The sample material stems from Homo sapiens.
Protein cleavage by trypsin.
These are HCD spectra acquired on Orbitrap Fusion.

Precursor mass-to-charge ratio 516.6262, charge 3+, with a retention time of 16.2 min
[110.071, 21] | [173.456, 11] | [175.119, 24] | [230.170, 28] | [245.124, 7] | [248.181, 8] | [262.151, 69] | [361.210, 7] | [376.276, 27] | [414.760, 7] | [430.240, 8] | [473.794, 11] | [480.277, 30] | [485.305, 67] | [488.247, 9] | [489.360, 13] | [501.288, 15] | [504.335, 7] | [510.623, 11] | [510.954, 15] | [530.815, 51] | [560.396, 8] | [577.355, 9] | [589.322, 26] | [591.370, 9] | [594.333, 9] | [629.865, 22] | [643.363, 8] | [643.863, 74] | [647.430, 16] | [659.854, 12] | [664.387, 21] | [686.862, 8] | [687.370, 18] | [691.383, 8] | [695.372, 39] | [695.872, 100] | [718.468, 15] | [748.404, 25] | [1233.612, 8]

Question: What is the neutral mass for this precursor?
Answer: Evaluating 3 × (m/z − 1.00728) gives 1546.857 Da.

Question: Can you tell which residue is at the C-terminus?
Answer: Arginine, R.

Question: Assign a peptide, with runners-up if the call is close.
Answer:
1) [TMT6plex]-MLDK[TMT6plex]NPESR - 99%

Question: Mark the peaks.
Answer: 175.119 = y(1)+, 262.151 = y(2)+, 488.247 = y(4)+, 480.277 = y(6)++, 594.333 = y(8)++, 361.210 = b(1)+, 589.322 = b(3)+, 473.794 = b(4)++, 530.815 = b(5)++, 643.863 = b(7)++, 245.124 = y(2)-NH3+, 510.623 = precursor-H2O+++, 510.954 = precursor-NH3+++, 230.170 = whole tag

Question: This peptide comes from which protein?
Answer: Calcium/calmodulin-dependent protein kinase kinase 2 (CAMKK2, Q96RR4), residues 426 to 434.